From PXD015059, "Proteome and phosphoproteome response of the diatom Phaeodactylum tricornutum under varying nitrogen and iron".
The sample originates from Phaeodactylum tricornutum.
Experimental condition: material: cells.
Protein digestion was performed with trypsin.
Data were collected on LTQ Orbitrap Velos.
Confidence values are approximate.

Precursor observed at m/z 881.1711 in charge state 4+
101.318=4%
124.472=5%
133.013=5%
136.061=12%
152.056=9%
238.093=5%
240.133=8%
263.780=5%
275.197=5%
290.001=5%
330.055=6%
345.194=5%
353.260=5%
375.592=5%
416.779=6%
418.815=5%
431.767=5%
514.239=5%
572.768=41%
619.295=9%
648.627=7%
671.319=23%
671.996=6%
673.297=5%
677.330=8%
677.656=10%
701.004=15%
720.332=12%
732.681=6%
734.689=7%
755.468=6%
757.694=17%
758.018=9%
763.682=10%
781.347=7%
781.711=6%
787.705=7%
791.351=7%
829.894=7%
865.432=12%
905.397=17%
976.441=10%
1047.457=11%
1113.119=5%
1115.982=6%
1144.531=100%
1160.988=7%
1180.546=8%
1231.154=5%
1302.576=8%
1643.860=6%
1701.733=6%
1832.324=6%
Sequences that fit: {"(itraq8)-K(itraq8)GHANS(ph)M(ox)VEASGSSATSAPAANAQSDNTR": 0.35, "(itraq8)-K(itraq8)GHANSM(ox)VEAS(ph)GSSATSAPAANAQSDNTR": 0.05, "(itraq8)-K(itraq8)GHANSM(ox)VEASGS(ph)SATSAPAANAQSDNTR": 0.05, "(itraq8)-K(itraq8)GHANSM(ox)VEASGSS(ph)ATSAPAANAQSDNTR": 0.05}
Peak identities (top candidate):
- 1144.531: y11
- 572.768: y11++
- 905.397: y8
- 720.332: y6
- 865.432: b10++
- 976.441: y9
- 1180.546: b18-H2O++
- 240.133: APA internal
- 791.351: y7